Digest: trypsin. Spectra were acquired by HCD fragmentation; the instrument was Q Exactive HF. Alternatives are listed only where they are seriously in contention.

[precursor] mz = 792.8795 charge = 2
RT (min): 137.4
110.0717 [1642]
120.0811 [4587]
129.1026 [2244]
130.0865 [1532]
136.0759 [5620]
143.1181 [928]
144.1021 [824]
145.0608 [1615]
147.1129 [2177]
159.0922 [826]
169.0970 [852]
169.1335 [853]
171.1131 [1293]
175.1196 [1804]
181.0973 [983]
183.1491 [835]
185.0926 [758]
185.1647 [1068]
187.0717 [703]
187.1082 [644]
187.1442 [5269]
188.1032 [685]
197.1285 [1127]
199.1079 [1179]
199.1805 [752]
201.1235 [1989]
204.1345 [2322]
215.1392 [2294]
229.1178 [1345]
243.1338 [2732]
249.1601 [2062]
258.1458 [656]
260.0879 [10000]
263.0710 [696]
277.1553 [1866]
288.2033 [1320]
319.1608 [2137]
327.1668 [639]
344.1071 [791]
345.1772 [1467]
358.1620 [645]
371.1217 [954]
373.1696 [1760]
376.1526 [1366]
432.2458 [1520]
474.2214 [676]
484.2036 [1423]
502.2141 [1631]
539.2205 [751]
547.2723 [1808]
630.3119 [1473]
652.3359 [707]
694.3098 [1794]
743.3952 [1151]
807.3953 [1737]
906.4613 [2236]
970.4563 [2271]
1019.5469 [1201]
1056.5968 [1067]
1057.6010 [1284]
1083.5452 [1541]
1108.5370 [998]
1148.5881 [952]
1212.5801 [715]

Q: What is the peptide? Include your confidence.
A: SGDLELYIM[+15.9949]DIDGK 0.99

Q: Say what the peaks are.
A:
ion	m/z
y1-H2O	129.1026
y1-NH3	130.0865
immonium Y	136.0759
b2	145.0608
y1	147.1129
y2-NH3	187.1082
int DL-CO	201.1235
y2	204.1345
int LE-CO	215.1392
int DL	229.1178
int LE	243.1338
int LY-CO	249.1601
b3	260.0879
int M[+15.9949]D	263.0710
int LY	277.1553
y3	319.1608
a4	345.1772
int DLE	358.1620
b4	373.1696
int IM[+15.9949]D	376.1526
y4	432.2458
a5	474.2214
b5-H2O	484.2036
b5	502.2141
int YIM[+15.9949]D	539.2205
y5	547.2723
y6-CH4SO	630.3119
y6	694.3098
y7-CH4SO	743.3952
y7	807.3953
y8-CH4SO	906.4613
y8	970.4563
y9-CH4SO	1019.5469
y9	1083.5452
y10-CH4SO	1148.5881
y10	1212.5801

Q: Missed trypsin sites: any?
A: Zero missed sites.

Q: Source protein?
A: Protein TolB (tag-10, G5EG67, Caenorhabditis elegans), residues 237 to 250.

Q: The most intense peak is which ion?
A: You are looking at b3 at m/z 260.0879, which corresponds to the first 3 residues (SGD), charge 1+.